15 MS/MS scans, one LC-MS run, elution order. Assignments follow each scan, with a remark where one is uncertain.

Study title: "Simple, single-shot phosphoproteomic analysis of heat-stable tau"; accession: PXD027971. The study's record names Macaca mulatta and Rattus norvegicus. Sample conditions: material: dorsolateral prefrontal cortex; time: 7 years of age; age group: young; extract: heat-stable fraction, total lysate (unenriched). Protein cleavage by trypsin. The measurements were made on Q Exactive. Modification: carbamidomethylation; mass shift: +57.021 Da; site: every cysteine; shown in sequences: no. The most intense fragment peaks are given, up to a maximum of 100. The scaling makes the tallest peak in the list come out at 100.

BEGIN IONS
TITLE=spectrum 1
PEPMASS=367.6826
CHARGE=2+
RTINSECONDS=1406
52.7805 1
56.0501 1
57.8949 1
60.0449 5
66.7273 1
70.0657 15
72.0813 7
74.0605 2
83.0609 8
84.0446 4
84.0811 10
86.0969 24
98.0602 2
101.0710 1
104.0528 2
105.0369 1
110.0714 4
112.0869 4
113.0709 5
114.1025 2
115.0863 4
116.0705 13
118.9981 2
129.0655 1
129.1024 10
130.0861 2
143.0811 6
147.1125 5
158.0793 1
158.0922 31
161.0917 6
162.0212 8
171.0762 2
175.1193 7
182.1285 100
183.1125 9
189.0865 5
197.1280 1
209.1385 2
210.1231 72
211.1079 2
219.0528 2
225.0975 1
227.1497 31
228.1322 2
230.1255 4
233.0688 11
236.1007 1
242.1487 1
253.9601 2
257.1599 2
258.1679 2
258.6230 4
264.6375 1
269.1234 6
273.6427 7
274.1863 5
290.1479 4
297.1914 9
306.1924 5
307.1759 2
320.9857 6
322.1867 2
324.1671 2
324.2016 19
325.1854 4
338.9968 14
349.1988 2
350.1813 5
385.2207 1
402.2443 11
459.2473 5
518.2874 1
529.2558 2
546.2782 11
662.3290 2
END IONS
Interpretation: no reliable match

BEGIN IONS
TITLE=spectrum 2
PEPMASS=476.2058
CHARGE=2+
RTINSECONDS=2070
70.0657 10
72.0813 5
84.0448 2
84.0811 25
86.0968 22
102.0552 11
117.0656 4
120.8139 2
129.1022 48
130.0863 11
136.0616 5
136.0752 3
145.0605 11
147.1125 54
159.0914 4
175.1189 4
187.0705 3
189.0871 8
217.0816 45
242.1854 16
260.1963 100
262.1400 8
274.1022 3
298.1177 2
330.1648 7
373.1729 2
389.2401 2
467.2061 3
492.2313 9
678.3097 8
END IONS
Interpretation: SGEWTEDK (confidence 0.90)
Calculated monoisotopic mass: 950.3981 Da
Cleavages seen: 5 of 7
Matched peaks: {"imm(E-H2O)": 84.0448, "imm(K-NH3)": 84.0811, "imm(E)": 102.0552, "a2": 117.0656, "y1-H2O": 129.1022, "y1-NH3": 130.0863, "b2": 145.0605, "y1": 147.1125, "imm(W)": 159.0914, "y2": 262.1400, "b3": 274.1022, "y3-H2O": 373.1729, "prec-H2O²⁺": 467.2061, "y4": 492.2313, "y5": 678.3097}

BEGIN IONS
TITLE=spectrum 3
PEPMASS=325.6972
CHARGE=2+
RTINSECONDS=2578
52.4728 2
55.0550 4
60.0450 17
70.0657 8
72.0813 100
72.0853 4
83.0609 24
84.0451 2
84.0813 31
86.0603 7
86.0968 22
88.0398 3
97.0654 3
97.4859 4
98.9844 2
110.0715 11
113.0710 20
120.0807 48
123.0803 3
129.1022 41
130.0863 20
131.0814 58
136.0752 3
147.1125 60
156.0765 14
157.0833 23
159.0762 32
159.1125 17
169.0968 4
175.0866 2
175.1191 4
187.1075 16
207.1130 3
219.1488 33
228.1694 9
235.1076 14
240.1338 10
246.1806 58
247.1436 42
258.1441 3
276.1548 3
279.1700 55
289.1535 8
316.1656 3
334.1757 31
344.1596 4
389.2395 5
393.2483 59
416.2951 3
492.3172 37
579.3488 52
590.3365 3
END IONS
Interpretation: not identified

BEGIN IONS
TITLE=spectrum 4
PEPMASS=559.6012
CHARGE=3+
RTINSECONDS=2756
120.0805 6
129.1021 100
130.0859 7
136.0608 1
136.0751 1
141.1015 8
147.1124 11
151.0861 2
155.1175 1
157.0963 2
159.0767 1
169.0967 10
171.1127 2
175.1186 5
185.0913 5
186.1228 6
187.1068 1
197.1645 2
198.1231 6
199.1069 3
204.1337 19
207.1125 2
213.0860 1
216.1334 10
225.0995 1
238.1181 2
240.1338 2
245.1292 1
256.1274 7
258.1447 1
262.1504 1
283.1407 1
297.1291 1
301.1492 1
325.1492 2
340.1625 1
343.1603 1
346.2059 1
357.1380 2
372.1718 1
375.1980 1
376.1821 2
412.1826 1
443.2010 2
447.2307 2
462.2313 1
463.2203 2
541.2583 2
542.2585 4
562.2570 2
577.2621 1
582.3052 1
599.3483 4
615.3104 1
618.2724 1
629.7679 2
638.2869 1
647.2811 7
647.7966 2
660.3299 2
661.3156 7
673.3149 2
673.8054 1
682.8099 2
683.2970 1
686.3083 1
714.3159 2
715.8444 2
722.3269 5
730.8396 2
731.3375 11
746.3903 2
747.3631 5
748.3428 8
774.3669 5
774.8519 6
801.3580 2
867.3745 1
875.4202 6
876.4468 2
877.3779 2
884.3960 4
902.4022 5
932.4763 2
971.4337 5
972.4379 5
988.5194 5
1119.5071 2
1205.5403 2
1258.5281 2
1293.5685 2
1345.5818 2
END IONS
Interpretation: unidentified

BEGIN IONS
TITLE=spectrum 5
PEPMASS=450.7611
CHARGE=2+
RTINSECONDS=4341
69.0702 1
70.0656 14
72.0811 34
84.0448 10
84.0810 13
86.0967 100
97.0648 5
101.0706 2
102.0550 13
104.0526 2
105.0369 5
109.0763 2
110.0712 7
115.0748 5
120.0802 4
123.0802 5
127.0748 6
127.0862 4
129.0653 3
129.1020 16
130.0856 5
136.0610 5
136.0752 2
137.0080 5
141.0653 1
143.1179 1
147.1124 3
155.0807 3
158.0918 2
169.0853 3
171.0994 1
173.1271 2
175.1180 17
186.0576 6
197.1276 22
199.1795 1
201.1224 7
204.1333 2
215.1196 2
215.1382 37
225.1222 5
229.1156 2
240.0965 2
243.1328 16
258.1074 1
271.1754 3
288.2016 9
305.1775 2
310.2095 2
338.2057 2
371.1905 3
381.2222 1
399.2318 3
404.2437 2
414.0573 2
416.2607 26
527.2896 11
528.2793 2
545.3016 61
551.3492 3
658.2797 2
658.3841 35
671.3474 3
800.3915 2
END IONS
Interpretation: unidentified

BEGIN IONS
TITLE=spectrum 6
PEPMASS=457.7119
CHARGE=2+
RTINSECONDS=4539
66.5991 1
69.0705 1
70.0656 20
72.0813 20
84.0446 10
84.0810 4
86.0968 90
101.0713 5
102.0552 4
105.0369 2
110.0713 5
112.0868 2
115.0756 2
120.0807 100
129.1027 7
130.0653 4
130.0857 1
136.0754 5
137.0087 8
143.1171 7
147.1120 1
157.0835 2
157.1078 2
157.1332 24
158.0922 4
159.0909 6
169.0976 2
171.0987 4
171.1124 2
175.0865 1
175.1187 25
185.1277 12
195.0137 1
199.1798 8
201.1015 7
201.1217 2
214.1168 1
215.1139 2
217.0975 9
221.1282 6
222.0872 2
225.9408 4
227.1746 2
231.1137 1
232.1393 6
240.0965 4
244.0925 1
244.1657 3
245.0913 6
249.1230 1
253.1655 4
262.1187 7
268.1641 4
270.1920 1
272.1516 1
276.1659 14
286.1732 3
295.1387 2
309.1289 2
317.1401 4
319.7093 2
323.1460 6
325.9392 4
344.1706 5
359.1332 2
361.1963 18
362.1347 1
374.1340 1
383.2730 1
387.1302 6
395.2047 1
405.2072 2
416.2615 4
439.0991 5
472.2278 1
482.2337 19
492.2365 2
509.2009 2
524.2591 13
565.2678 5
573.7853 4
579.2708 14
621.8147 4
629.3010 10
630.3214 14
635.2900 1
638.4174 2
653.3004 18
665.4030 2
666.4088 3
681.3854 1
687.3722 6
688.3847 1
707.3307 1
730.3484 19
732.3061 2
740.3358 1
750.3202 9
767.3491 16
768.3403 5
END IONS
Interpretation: unassigned

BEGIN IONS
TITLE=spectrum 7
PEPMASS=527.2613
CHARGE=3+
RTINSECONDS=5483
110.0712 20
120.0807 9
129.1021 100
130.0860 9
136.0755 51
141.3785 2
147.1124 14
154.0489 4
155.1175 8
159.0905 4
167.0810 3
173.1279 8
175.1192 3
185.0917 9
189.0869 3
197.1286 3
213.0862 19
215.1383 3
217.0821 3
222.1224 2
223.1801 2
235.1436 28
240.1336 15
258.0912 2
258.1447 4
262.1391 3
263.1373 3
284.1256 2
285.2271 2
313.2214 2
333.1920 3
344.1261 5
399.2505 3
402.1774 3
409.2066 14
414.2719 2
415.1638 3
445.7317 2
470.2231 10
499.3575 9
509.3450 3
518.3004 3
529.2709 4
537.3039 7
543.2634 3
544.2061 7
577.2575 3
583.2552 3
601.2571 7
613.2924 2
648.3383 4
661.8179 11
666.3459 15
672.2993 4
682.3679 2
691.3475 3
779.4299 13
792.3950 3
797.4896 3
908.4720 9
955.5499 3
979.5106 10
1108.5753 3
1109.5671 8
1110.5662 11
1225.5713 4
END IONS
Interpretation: none found

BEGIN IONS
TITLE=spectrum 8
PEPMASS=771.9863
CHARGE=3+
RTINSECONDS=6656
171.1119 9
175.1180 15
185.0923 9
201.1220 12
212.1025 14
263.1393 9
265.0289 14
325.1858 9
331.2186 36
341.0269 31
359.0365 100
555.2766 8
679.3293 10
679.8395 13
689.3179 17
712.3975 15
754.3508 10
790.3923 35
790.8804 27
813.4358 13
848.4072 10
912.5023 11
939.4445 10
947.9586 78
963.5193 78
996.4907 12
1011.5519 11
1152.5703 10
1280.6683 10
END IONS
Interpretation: no peptide assigned

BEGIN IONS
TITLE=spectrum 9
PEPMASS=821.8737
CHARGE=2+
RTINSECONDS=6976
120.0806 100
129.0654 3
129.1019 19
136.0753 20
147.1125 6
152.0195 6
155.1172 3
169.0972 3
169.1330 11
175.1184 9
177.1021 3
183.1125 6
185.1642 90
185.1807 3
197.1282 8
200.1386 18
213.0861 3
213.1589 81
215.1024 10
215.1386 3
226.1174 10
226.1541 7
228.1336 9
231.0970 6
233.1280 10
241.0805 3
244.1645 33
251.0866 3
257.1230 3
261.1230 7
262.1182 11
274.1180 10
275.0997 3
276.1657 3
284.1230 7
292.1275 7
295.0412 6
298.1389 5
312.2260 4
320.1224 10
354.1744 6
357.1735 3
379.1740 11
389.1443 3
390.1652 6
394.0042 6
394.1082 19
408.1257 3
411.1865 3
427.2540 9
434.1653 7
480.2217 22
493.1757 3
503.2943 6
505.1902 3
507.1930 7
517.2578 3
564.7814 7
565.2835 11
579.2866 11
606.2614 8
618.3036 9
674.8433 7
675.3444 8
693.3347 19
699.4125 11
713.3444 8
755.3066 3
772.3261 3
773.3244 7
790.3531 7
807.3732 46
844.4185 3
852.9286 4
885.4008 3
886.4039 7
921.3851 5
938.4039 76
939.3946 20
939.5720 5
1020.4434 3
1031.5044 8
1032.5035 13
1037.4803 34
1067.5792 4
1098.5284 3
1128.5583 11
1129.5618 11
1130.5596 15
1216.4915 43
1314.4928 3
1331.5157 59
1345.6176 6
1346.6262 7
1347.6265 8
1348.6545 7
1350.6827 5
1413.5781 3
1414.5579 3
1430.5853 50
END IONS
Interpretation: not identified

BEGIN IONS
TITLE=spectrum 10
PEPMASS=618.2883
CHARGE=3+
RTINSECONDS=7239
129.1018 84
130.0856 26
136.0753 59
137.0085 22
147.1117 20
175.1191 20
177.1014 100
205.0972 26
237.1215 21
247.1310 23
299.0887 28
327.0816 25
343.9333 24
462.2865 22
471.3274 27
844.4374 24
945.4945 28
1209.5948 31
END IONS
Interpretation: unassigned

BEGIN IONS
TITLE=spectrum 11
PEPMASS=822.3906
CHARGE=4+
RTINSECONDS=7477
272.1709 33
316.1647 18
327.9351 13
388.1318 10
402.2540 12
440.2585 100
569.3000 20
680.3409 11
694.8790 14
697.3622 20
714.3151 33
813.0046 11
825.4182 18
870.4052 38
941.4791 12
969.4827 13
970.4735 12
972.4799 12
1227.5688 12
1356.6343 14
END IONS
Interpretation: no peptide assigned

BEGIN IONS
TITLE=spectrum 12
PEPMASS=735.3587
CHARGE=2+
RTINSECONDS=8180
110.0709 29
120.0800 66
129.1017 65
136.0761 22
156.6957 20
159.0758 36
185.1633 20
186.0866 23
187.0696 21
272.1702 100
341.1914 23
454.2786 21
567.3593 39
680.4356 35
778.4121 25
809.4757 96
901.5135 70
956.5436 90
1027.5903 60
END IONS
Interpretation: none found

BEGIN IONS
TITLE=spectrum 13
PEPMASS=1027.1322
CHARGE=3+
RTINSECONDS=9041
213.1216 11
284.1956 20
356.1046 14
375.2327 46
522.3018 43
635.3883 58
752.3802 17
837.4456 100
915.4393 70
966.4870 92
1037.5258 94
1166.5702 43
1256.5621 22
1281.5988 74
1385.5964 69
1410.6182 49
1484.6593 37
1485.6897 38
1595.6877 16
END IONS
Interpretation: unknown

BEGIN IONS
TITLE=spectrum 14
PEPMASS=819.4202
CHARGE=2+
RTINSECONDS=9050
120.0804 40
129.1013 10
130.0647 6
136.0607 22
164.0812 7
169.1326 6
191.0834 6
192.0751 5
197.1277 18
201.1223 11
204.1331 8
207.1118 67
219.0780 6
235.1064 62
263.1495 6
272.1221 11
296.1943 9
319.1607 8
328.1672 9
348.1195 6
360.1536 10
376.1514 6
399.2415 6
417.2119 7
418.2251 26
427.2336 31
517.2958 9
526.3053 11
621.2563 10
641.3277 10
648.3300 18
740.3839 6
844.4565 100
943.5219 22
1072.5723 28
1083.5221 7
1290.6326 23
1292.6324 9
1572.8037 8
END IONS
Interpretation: unidentified

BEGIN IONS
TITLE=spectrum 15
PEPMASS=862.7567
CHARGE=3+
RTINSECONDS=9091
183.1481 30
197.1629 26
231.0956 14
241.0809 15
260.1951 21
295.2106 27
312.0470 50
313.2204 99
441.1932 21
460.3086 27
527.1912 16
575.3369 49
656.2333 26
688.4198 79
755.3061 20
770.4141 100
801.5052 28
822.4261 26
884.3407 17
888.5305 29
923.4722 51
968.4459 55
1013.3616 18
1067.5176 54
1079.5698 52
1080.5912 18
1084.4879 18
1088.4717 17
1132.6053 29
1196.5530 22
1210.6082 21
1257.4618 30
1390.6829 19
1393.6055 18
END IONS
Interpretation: no peptide assigned